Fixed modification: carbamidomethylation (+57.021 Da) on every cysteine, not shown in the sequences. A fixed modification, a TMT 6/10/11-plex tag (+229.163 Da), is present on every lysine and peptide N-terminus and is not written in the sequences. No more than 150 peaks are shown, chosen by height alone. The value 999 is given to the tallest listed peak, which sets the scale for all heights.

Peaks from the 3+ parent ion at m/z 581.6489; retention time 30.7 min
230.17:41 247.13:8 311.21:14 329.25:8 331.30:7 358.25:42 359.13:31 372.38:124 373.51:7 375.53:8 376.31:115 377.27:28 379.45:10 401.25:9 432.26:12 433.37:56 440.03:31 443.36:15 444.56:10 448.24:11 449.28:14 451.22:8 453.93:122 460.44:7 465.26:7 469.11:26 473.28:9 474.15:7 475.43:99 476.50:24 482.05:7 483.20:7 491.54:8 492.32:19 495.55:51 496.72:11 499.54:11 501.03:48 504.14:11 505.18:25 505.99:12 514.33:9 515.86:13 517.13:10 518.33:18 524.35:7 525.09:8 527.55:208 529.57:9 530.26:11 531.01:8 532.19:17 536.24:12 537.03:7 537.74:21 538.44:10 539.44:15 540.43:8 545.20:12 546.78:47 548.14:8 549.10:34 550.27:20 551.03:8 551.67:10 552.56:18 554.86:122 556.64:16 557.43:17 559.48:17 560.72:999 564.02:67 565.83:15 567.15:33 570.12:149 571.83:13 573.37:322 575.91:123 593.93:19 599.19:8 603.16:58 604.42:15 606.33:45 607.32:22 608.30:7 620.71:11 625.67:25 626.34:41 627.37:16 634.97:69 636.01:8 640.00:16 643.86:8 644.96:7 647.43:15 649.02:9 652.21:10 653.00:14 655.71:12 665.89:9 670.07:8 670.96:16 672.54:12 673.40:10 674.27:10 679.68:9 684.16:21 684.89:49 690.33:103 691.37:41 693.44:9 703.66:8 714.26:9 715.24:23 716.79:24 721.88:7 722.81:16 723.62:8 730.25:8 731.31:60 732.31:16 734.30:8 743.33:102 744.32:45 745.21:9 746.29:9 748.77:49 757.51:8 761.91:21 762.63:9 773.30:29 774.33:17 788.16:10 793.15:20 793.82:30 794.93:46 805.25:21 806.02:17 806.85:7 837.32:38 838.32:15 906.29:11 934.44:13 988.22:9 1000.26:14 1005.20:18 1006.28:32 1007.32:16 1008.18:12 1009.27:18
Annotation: 376.31: y1+ +K; 475.43: y2+ +V; 690.33: y4+ +SQ; 837.32: y5+ +M[Oxidation]; 501.03: y6++ +Y; 606.33: b3+ +VNY; 743.33: b4+ +H; 372.38: b4++; 453.93: b5++ +Y; 527.55: b6++ +M[Oxidation]; 634.97: b8++ +SQ; 358.25: y1-H2O+; 560.72: y7-H2O++ or y7-NH3++; 575.91: prec-H2O+++; 377.27: y1+ isotope; 476.50: y2+ isotope; 607.32: b3+ isotope; 691.37: y4+ isotope; 744.32: b4+ isotope; 838.32: y5+ isotope
Proposed sequence: VNYHYM[Oxidation]SQVK
Confidence: 99%
Chemical formula: C73[13C]8H125N17[15N]2O21S
Calculated monoisotopic mass: 1741.9227 Da
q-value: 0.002
Protein: Dual E2 ubiquitin-conjugating enzyme/E3 ubiquitin-protein ligase BIRC6 (BIRC6, Q9NR09)
Taxon: Homo sapiens
Order not fixed by the main ion series: V1-Y3, S7-Q8

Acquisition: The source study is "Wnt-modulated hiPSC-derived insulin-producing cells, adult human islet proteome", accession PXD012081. Material from Homo sapiens was analysed. Conditions of this sample: run type: fraction series; material: hiPSC-derived pancreatic endocrine cells and adult pancreatic islets (mixed in TMT pool); extract: basic pH reversed-phase peptide fraction. Digestion: trypsin. The mass spectrometer used was Orbitrap Fusion, with CID as the fragmentation method. Fragment masses are of low resolution, good to about 0.5 m/z.